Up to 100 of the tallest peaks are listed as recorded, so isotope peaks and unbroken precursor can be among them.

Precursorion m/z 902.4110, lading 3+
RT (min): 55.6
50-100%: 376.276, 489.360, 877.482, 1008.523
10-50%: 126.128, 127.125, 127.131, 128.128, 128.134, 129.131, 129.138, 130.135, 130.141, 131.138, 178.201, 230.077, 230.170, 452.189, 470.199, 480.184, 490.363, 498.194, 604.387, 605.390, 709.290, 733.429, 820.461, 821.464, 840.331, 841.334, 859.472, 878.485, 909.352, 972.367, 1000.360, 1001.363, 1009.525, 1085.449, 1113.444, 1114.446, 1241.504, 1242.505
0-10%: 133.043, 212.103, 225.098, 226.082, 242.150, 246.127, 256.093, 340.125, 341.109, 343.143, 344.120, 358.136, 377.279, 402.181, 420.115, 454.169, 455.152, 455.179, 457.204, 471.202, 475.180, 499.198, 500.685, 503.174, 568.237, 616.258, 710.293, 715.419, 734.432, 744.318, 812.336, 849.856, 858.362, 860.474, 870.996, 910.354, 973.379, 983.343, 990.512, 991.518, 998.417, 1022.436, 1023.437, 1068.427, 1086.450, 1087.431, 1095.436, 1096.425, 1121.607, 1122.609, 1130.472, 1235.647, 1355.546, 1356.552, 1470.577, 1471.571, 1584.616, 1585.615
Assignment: DGTSHPNMC[Carbamidomethyl]LQNDNLMGSEDLK[TMT6plex] (99%)
Mods: carbamidomethylation on C9 and a TMT 6/10/11-plex tag on K22
Elemental formula: C106[13C]4H178N31[15N]O41S3
Error: +0.7 ppm
Explained intensity: 90%
Backbone bonds with an ion: 16 of 21
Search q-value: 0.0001
Identified fragments: 126.128 (reporter) | 127.125 (reporter) | 127.131 (reporter) | 128.128 (reporter) | 128.134 (reporter) | 129.131 (reporter) | 129.138 (reporter) | 130.135 (reporter) | 130.141 (reporter) | 131.138 (reporter) | 133.043 (imm C(cam)) | 212.103 (int PN) | 225.098 (int SH) | 230.077 (int ND) | 230.170 (tag ion) | 242.150 (int LQ) | 256.093 (b3-H2O) | 343.143 (int PNM) | 344.120 (int NDN) | 358.136 (int QND) | 376.276 (y1) | 377.279 (y1 M+1) | 402.181 (int C[Carbamidomethyl]LQ) | 457.204 (int NDNL) | 470.199 (a5) | 471.202 (a5 M+1) | 480.184 (b5-H2O) | 489.360 (y2) | 490.363 (y2 M+1) | 498.194 (b5) | 499.198 (b5 M+1) | 500.685 (b9^2+) | 503.174 (int PNMC[Carbamidomethyl]) | 604.387 (y3) | 605.390 (y3 M+1) | 616.258 (int PNMC[Carbamidomethyl]L) | 709.290 (b7) | 710.293 (b7 M+1) | 715.419 (y4-H2O) | 733.429 (y4) | 734.432 (y4 M+1) | 744.318 (int PNMC[Carbamidomethyl]LQ) | 812.336 (a8) | 820.461 (y5) | 821.464 (y5 M+1) | 840.331 (b8) | 841.334 (b8 M+1) | 859.472 (y6-H2O) | 860.474 (y6-H2O M+1) | 877.482 (y6) | 878.485 (y6 M+1) | 972.367 (a9) | 973.379 (a9 M+1) | 983.343 (b9-NH3) | 990.512 (y7-H2O) | 991.518 (y7-H2O M+1) | 1000.360 (b9) | 1001.363 (b9 M+1) | 1008.523 (y7) | 1009.525 (y7 M+1) | 1085.449 (a10) | 1086.450 (a10 M+1) | 1095.436 (b10-H2O) | 1096.425 (b10-NH3) | 1113.444 (b10) | 1114.446 (b10 M+1) | 1121.607 (y8) | 1122.609 (y8 M+1) | 1235.647 (y9) | 1241.504 (b11) | 1242.505 (b11 M+1) | 1355.546 (b12) | 1356.552 (b12 M+1) | 1470.577 (b13) | 1471.571 (b13 M+1) | 1584.616 (b14) | 1585.615 (b14 M+1)

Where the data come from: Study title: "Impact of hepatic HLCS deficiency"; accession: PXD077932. The sample derives from Mus musculus. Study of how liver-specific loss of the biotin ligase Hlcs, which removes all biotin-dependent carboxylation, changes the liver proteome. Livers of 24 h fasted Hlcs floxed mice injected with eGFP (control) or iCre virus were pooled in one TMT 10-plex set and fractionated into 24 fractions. Sample details: run type: fraction series; material: liver; genotype: Hlcs floxed; time: 24 h fasted; tmt mix: eGFP-injected control and iCre-injected Hlcs liver knockout; fraction: 11. Cleavage enzyme: trypsin. Peptides were fragmented with HCD and the spectra were recorded on Orbitrap Fusion Lumos.